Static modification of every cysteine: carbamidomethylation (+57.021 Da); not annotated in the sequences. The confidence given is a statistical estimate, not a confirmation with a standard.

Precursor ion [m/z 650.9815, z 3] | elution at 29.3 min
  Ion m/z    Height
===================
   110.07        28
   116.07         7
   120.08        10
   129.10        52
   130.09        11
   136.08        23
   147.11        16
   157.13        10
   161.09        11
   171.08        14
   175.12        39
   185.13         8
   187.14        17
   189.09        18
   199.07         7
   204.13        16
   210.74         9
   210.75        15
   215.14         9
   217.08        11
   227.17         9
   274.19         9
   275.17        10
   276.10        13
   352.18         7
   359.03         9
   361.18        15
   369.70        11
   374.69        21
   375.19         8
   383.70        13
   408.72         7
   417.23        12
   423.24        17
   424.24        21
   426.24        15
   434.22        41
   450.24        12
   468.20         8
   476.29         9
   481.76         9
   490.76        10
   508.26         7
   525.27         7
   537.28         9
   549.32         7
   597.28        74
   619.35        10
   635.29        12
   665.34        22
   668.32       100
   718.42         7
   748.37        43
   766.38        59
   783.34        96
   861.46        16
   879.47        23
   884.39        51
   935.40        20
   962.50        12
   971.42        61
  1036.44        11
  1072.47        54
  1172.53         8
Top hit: LAQHSQTLTSTDAYCVR [99%]
PTMs: only the fixed ones
Mass error: -2.0 ppm
Share of listed intensity explained: 71%
Protein match: T-complex protein 1 subunit delta (LOC116287567, A0A6P8HBP9)
Observed mass: 1949.923 Da
Order taken from the database: L1-A2, Q3-H4
Fragment matches:
- immonium H, 110.07
- immonium Y, 136.08
- a2, 157.13
- int. TS-CO, 161.09
- int. TS-H2O, 171.08
- y1, 175.12
- b2, 185.13
- int. TL-CO, 187.14
- int. TS, 189.09
- int. TD-H2O, 199.07
- int. TL, 215.14
- int. TD, 217.08
- y2, 274.19
- b7-H2O(2+), 374.69
- b7(2+), 383.70
- y3, 434.22
- b4, 450.24
- b9-H2O(2+), 481.76
- b9(2+), 490.76
- b10-H2O(2+), 525.27
- b5, 537.28
- y4, 597.28
- y11-NH3(2+), 635.29
- b6, 665.34
- y5, 668.32
- b7-H2O, 748.37
- b7, 766.38
- y6, 783.34
- b8-H2O, 861.46
- b8, 879.47
- y7, 884.39
- b9-H2O, 962.50
- y8, 971.42
- y9, 1072.47

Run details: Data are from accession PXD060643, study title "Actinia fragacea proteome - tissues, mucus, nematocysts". The sample was obtained from Actinia fragacea. Proteins were digested with trypsin. Data were collected on Q Exactive HF.